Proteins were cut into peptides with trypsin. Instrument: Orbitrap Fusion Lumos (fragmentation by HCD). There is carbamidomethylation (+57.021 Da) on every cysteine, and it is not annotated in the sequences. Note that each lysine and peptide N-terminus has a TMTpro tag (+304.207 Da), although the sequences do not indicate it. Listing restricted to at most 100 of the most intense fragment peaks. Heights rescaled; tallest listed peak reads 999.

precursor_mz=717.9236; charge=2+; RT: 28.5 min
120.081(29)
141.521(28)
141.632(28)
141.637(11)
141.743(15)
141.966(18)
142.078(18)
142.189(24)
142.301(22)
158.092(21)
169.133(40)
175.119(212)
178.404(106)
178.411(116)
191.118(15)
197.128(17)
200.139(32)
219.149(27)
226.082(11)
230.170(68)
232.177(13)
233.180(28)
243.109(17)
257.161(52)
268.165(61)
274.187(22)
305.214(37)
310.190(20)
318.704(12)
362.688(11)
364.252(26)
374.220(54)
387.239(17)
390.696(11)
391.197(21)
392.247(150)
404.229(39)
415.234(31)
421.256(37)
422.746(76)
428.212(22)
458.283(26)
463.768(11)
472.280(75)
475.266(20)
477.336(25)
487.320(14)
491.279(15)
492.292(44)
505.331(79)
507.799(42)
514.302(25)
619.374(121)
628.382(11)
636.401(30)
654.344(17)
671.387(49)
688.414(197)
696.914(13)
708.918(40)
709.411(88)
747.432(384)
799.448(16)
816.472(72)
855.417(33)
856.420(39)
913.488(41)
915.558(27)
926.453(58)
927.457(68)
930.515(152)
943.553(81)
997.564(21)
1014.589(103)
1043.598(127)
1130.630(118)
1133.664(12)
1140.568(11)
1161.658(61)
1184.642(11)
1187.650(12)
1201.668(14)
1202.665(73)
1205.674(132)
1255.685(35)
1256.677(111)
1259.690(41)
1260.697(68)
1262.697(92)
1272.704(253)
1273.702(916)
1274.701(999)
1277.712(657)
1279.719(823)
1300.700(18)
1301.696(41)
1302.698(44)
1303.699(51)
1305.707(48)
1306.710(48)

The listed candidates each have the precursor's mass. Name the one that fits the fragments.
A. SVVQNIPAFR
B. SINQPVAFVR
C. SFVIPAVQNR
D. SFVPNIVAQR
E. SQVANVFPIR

SINQPVAFVR, choice B. Matched ions (b and y): 3 for A, 15 for B, 3 for C, 4 for D and 7 for E.

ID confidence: confident, 99%
Fragment ions: 120.081 imm(F), 158.092 y1-NH3, 175.119 y1, 257.161 y2-NH3, 268.165 internal PVA, 274.187 y2, 305.214 intact tag, 364.252 a1, 392.247 b1, 404.229 y3-NH3, 415.234 internal PVAF, 421.256 y3, 475.266 y4-NH3, 477.336 a2, 487.320 b2-H2O, 492.292 y4, 505.331 b2, 514.302 internal PVAFV, 619.374 b3, 671.387 y6-NH3, 688.414 y6, 708.918 precursor-H2O++, 709.411 precursor-NH3++, 747.432 b4, 799.448 y7-NH3, 816.472 y7, 913.488 y8-NH3, 915.558 a6, 930.515 y8, 943.553 b6, 997.564 b7-NH3, 1014.589 b7, 1043.598 y9, 1133.664 a8, 1161.658 b8